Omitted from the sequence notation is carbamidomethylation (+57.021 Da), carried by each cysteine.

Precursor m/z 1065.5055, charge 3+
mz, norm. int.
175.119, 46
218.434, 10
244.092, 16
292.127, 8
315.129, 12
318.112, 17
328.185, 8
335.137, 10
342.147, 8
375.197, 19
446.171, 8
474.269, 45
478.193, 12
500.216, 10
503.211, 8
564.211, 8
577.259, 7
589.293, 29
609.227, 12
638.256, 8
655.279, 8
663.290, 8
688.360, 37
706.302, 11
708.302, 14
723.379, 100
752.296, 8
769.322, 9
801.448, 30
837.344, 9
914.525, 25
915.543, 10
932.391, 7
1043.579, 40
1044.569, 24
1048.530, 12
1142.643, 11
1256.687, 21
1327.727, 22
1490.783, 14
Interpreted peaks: 175.119 y1, 244.092 int DQ, 292.127 int QY, 315.129 int ADQ, 318.112 b3, 328.185 int VEV, 375.197 y3, 446.171 b4, 474.269 y4, 478.193 int ADQY, 589.293 y5, 609.227 b5, 688.360 y6, 708.302 b6, 801.448 y7, 837.344 b7, 914.525 y8, 1043.579 y9, 1142.643 y10, 1256.687 y11, 1327.727 y12, 1490.783 y13
Candidates, best first:
1. MADQYVEVPGGTNNNNYANVELIVDVAER (confidence 99%)
Modifications: none | Elemental formula: C136H212N38O49S | Precursor mass error: -1.2 ppm | Backbone bonds with an ion: 17 of 28 | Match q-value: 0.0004 | Taxon: Aspergillus fumigatus

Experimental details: Sample species: Aspergillus fumigatus CEA10. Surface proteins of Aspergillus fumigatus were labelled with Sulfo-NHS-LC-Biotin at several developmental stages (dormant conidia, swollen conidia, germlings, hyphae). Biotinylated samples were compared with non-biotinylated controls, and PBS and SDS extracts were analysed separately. The sample: strain: CEA10; extract: SDS buffer extract. enzyme=trypsin. Instrument for these spectra: Q Exactive HF.